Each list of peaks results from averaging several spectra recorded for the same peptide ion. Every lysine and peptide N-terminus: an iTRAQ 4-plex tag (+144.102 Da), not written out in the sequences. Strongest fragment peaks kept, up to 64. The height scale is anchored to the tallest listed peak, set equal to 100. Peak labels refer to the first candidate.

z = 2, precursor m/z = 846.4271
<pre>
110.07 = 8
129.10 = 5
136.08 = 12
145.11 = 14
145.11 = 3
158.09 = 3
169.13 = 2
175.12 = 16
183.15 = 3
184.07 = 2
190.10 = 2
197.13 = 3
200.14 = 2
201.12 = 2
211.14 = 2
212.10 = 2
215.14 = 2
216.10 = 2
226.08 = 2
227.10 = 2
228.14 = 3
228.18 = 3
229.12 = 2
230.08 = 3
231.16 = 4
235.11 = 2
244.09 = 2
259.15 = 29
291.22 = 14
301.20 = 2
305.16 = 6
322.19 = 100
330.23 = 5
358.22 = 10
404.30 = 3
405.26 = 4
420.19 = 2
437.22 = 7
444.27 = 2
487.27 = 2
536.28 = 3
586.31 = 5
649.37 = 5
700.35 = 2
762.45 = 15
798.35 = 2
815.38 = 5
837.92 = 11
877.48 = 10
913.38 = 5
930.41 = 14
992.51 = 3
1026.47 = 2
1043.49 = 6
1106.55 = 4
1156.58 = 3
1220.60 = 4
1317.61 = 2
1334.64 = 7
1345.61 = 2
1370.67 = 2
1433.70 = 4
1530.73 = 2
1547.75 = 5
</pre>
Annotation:
- y1 +R, 175.12
- y2 +F, 322.19
- y3 +D, 437.22
- y4 +V, 536.28
- y5 +L, 649.37
- y6 +I, 762.45
- y7 +D, 877.48
- y8 +D, 992.51
- y9 +N, 1106.55
- y10 +N, 1220.60
- y11 +N, 1334.64
- y12 +V, 1433.70
- b1 +N, 259.15
- b2 +V, 358.22
- b4 +NN, 586.31
- b5 +N, 700.35
- b6 +D, 815.38
- b7 +D, 930.41
- b8 +I, 1043.49
- b9 +L, 1156.58
- b11 +VD, 1370.67
- y1-NH3, 158.09
- y2-NH3, 305.16
- y3-NH3, 420.19
- y11-NH3, 1317.61
- b6-NH3, 798.35
- b7-NH3, 913.38
- b8-NH3, 1026.47
- a1, 231.16
- a2, 330.23
- a3, 444.27
- prec-NH3^2+, 837.92
- internal-DI-CO, 201.12
- internal-DI, 229.12
- internal-ND, 230.08
- cleaved tag, 145.11
Proposed peptide: NVNNNDDILVDFR [99%]
Mods: only the fixed ones
Elemental formula: C69[13C]3H114N21[15N]O25
Share of listed intensity explained: 76%
Residues whose order the peaks leave open: none

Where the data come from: Organism of origin: Plasmodium falciparum. How were the ions fragmented? By HCD.